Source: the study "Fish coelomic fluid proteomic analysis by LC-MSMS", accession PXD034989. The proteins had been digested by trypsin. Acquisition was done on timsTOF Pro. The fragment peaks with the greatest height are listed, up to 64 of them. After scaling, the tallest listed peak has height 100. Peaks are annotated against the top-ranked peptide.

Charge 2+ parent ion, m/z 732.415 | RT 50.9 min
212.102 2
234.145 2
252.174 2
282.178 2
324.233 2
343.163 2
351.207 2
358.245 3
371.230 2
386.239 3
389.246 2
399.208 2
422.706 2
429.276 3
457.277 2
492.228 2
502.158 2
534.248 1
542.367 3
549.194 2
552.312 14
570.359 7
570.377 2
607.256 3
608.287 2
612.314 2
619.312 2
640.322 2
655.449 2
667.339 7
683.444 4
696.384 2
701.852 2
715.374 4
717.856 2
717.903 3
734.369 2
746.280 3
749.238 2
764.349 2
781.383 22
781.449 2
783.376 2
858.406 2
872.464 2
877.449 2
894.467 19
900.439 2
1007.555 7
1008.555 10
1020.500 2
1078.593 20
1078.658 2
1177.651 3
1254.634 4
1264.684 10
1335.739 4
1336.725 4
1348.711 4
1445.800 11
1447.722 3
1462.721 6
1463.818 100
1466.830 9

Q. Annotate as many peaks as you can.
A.
y3 +ITR: 389.246
y4 +Y: 552.312
y5 +D: 667.339
y6 +N: 781.383
y7 +I: 894.467
y8 +L: 1007.555
y9 +A: 1078.593
y10 +V: 1177.651
y11 +S: 1264.684
y12 +A: 1335.739
b4: 386.239
b5 +A: 457.277
b6 +L: 570.359
b7 +I: 683.444
y6-NH3: 764.349
y7-NH3: 877.449
a4: 358.245
a6: 542.367
a7: 655.449
precursor: 1463.818
internal IND: 343.163
internal SVAL: 371.230

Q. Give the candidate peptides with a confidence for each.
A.
1. KASVALINDYITR, 99%

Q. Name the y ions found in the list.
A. y3, y4, y5, y6, y7, y8, y9, y10, y11 and y12.